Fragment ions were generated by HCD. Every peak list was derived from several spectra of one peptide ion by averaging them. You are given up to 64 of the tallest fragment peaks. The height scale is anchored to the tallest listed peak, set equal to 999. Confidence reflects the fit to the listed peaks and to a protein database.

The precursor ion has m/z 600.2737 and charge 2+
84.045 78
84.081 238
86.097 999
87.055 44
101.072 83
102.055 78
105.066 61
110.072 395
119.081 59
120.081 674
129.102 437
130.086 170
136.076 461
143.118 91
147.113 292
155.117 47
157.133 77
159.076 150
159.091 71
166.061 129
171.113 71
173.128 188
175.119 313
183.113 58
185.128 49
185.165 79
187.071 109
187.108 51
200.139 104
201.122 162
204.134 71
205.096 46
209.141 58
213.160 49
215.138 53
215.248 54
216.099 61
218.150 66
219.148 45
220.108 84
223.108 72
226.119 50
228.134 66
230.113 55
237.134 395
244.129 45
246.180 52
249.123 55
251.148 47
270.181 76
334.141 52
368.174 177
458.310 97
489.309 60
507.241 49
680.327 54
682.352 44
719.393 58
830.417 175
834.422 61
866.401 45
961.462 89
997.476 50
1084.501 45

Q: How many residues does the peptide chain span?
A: Number of residues: 9.

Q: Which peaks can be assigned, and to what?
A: immonium E-18 (84.045), immonium K-17 (84.081), immonium E (102.055), immonium F (120.081), y1-18 (129.102), y1-17 (130.086), y1 (147.113), a2 (159.076), immonium W (159.091), b2 (187.071), b3 (334.141), y7^2 (507.241), y5 (680.327), y6 (866.401), y8 (1084.501)

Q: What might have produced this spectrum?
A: {"DAFWEM(ox)KEK": "99%"}